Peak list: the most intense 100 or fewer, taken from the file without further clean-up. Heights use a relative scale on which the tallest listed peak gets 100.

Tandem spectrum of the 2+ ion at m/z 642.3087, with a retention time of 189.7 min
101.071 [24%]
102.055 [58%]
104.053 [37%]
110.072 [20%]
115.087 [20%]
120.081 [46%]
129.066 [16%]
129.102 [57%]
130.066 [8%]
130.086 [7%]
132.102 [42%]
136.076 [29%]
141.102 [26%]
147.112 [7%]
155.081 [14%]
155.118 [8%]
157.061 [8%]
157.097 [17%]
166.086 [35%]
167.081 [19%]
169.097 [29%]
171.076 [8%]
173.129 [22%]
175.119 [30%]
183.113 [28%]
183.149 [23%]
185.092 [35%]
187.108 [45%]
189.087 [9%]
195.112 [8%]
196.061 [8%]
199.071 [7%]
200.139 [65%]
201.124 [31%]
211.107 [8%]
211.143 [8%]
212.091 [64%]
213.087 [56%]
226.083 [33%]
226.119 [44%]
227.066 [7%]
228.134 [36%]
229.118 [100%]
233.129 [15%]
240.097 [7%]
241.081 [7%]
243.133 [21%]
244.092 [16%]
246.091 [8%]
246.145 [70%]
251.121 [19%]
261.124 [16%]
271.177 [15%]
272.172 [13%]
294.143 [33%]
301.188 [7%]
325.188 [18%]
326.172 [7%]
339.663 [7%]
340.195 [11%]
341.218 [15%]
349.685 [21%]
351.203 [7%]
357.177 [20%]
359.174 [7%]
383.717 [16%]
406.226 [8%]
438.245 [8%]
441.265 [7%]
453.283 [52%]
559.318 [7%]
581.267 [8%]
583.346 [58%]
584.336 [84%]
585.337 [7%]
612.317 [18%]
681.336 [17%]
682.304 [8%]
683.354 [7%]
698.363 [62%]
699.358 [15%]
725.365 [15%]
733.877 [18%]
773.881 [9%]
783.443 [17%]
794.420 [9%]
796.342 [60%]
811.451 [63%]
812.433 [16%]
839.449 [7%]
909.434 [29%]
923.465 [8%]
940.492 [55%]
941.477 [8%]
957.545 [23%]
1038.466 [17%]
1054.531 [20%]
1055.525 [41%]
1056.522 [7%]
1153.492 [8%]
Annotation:
ion	m/z
y1 +I	132.102
y2 +N	246.145
b2 +KA	200.139
b3 +A	271.177
b6 +S(ph)LM	682.304
b7 +N	796.342
b8 +L	909.434
b9 +E	1038.466
y2-H2O	228.134
y2-NH3	229.118
y3-H2O	357.177
b2-NH3	183.113
b4-H3PO4	340.195
b5-H3PO4	453.283
b7-H3PO4	698.363
b7-H3PO4^2	349.685
b8-H3PO4	811.451
b8-H3PO4^2	406.226
b9-H3PO4	940.492
b10-H3PO4	1054.531
int LMN	359.174
imm(E)	102.055
imm(M)	104.053
Hits: {"KAAS(ph)LMNLENI": "secure, 99%"}
Modifications: phosphorylation on S4
Chemical formula: C51H91N14O20PS
Theoretical neutral mass: 1282.5992 Da
Mass error: +2.8 ppm
Bond coverage: 7 of 10
Species: Homo sapiens

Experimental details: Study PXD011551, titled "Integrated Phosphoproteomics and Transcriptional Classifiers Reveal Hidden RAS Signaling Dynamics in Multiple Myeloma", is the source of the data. Species of origin: Homo sapiens. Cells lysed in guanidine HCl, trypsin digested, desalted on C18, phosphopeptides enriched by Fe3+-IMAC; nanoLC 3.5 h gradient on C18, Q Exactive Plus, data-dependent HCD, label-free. The sample: health: multiple myeloma; strain: AMO-1; extract: phosphopeptide enrichment (Fe3+-IMAC). The proteins were cleaved with trypsin. How were the spectra acquired? On Q Exactive Plus, using HCD.